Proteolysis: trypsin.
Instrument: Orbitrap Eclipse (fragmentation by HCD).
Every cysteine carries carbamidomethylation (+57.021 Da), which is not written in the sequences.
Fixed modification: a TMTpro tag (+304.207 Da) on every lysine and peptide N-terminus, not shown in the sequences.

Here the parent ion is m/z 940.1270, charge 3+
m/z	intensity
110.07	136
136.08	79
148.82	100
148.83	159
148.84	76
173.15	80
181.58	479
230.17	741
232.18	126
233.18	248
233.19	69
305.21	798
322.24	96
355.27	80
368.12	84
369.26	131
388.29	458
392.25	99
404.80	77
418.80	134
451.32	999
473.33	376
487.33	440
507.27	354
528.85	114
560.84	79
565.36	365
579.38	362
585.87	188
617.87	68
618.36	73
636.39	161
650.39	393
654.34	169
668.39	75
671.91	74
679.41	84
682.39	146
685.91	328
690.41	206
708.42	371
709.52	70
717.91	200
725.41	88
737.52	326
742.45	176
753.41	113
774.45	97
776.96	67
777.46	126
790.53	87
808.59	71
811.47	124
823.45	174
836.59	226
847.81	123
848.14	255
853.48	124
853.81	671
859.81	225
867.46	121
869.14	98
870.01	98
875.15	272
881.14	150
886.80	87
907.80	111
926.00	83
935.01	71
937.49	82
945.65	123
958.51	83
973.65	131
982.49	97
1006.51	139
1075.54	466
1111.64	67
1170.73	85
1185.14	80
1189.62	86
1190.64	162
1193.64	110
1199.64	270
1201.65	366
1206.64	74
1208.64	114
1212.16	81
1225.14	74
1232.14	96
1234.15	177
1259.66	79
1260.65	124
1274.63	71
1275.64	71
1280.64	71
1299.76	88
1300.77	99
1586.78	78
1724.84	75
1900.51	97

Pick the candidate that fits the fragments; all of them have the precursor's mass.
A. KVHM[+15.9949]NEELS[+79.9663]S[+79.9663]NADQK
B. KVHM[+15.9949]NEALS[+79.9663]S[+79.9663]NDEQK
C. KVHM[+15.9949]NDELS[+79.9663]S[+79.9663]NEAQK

The peptide is KVHM[+15.9949]NEALS[+79.9663]S[+79.9663]NDEQK (B). For the b and y ions, the match counts are 11 for A, 16 for B and 10 for C.

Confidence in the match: high, 99%
Identified fragments: {"Imm-H": 110.07, "cleaved tag": 305.21, "b1^2": 369.26, "b2^2": 418.80, "y1": 451.32, "b3^2": 487.33, "b4^2": 560.84, "y2": 579.38, "b5^2": 617.87, "b6^2": 682.39, "y3-18": 690.41, "y3": 708.42, "a1": 709.52, "b7^2": 717.91, "b1": 737.52, "b8^2": 774.45, "a2": 808.59, "y4": 823.45, "b2": 836.59, "y5": 937.49, "a3": 945.65, "b3": 973.65, "y6-98": 1006.51, "b5-64": 1170.73}